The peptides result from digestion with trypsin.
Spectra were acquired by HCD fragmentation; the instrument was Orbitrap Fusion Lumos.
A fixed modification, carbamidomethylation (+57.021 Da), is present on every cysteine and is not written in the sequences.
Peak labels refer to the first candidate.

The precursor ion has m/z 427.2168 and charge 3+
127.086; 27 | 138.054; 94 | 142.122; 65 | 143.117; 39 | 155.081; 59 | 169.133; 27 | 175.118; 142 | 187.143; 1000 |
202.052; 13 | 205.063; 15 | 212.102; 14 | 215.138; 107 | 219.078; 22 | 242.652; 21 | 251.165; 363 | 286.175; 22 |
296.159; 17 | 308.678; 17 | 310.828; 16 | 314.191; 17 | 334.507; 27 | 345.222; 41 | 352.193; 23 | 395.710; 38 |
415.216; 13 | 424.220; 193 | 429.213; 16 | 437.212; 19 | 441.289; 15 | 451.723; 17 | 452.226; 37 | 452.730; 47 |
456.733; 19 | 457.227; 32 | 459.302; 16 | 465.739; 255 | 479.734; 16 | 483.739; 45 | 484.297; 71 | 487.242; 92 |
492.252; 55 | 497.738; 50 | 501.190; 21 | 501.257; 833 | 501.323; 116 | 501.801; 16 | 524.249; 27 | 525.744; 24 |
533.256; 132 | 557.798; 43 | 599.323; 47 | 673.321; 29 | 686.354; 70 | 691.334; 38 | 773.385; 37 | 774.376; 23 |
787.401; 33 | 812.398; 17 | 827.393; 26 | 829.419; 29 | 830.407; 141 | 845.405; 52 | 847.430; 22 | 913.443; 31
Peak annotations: 175.12 y1+ | 187.14 a2+ | 205.06 int(M[Oxidation]G) | 215.14 b2+ | 219.08 int(AM[Oxidation]) | 242.65 y4-NH3++ | 251.17 y4++ | 286.18 b3+ | 308.68 y5++ | 314.19 y2-NH3+ | 352.19 y6++ | 395.71 y7++ | 415.22 y8-H2O++ | 424.22 y8++ | 465.74 y9-CH4SO++ | 484.30 y4-NH3+ | 497.74 y9++ | 501.26 y10-CH4SO++ | 501.32 y4+ | 524.25 y10-H2O++ | 533.26 y10++ | 599.32 y5-NH3+ | 686.35 y6-NH3+ | 773.39 y7-NH3+ | 829.42 y8-H2O+ | 830.41 y8-NH3+ | 847.43 y8+
Interpretation: TIAM[Oxidation]GSSDGLRR
Estimated probability: 0.99
Runners-up: none
Modified residues: oxidation on M4 | Matched intensity: 76% | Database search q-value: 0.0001